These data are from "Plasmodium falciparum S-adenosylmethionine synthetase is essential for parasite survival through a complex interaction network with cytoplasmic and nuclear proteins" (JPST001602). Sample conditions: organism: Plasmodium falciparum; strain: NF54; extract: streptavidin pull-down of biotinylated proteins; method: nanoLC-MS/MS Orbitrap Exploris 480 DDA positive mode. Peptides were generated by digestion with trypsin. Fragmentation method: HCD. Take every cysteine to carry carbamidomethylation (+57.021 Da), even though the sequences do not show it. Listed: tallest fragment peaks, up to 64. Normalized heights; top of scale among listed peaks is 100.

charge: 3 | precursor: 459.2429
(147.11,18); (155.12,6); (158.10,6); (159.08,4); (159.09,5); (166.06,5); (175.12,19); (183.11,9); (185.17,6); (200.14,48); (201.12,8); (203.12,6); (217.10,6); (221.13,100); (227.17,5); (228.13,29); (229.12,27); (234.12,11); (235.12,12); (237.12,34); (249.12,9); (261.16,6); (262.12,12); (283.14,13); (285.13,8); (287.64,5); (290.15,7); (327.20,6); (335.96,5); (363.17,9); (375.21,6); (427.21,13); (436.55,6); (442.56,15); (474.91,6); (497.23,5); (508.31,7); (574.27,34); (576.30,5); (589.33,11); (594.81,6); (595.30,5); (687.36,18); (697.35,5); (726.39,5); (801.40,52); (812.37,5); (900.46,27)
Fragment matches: 175.12 y1, 290.15 y2, 427.21 y3, 574.27 y4, 287.64 y4²⁺, 687.36 y5, 801.40 y6, 900.46 y7, 249.12 b2, 363.17 b3, 221.13 a2, 200.14 int. NL-CO, 228.13 int. NL, 261.16 int. IF, 262.12 int. FN, 285.13 int. FH, 327.20 int. NLV
Best hit: TFNLVNIFHDR, probability 99%
Mods: none
Error: +1.8 ppm
Intensity explained: 60%
Neutral mass: 1374.707 Da